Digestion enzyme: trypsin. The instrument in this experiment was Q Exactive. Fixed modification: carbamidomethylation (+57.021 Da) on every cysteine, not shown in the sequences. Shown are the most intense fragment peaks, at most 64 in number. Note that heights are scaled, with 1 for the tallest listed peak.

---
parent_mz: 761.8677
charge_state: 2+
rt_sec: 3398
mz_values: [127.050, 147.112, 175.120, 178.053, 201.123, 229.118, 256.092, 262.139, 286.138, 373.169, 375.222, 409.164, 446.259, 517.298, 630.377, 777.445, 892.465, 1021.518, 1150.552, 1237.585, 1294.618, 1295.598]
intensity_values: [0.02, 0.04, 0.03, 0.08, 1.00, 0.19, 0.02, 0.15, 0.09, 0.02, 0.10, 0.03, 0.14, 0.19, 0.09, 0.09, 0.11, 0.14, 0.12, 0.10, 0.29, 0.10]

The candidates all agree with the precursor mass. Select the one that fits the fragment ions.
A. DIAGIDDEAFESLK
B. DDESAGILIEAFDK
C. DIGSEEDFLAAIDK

Option C. Number of matched b and y ions: 3 for A, 2 for B and 15 for C.

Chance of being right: 99%
Annotated peaks:
- a2, 201.123
- y12, 1294.618
- y5, 517.298
- b2, 229.118
- y2, 262.139
- y9, 1021.518
- y4, 446.259
- y10, 1150.552
- y8, 892.465
- y3, 375.222
- y11, 1237.585
- y7, 777.445
- y6, 630.377
- b3, 286.138
- y1, 147.112
- b4, 373.169